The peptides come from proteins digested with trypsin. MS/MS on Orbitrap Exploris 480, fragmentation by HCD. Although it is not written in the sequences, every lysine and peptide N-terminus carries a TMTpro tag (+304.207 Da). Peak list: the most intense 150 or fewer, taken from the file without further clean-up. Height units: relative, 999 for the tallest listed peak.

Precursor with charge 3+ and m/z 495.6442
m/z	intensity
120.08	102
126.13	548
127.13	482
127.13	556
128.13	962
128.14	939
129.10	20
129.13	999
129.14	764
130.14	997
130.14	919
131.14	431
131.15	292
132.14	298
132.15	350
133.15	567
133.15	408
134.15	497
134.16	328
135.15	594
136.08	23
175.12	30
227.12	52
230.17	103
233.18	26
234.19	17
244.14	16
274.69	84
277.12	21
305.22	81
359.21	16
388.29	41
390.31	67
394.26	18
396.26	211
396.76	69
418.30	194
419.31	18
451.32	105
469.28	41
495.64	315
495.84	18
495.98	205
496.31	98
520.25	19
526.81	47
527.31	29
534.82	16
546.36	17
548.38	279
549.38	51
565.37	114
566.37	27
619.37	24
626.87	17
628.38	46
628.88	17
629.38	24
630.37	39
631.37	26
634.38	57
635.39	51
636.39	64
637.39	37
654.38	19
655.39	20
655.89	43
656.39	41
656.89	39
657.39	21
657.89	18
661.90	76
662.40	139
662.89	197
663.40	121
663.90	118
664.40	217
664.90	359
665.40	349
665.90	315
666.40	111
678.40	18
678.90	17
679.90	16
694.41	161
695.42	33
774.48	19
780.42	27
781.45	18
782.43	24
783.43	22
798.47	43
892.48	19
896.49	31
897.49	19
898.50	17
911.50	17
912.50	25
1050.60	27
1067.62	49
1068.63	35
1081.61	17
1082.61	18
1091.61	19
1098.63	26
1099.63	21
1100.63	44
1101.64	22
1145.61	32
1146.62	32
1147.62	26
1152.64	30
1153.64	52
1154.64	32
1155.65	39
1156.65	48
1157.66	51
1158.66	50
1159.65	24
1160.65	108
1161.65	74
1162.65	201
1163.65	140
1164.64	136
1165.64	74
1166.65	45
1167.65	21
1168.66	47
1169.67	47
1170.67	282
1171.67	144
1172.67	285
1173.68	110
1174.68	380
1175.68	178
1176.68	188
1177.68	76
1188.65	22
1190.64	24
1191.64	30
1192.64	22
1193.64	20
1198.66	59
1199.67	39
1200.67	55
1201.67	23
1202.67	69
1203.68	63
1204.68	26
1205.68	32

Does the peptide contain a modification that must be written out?
None.

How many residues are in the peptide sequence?
7 residues in total.

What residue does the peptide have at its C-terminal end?
K, lysine.

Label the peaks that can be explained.
y1 = 451.32 | y2 = 548.38 | y2 2+ = 274.69 | y4 2+ = 396.26 | y6 = 1067.62 | b1 = 418.30 | b2 = 565.37 | b3 = 694.41 | b4 = 781.45 | b5 2+ = 469.28 | y4-NH3 = 774.48 | y6-NH3 = 1050.60 | a1 = 390.31 | parent 3+ = 495.64 | int FESR = 520.25 | imm(F) = 120.08 | cleaved tag = 305.22 | tag reporter = 126.13 | tag reporter = 127.13 | tag reporter = 127.13 | tag reporter = 128.13 | tag reporter = 128.14 | tag reporter = 129.13 | tag reporter = 129.14 | tag reporter = 130.14 | tag reporter = 130.14 | tag reporter = 131.14 | tag reporter = 131.15 | tag reporter = 132.14 | tag reporter = 132.15 | tag reporter = 133.15 | tag reporter = 133.15 | tag reporter = 134.15 | tag reporter = 134.16 | tag reporter = 135.15 | y4 2+ isotope = 396.76 | b1 isotope = 419.31 | parent 3+ isotope = 495.98 | parent 3+ 2nd isotope = 496.31 | y2 isotope = 549.38 | b2 isotope = 566.37 | b3 isotope = 695.42 | y6 isotope = 1068.63

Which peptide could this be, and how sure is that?
  IFESRPK | 98%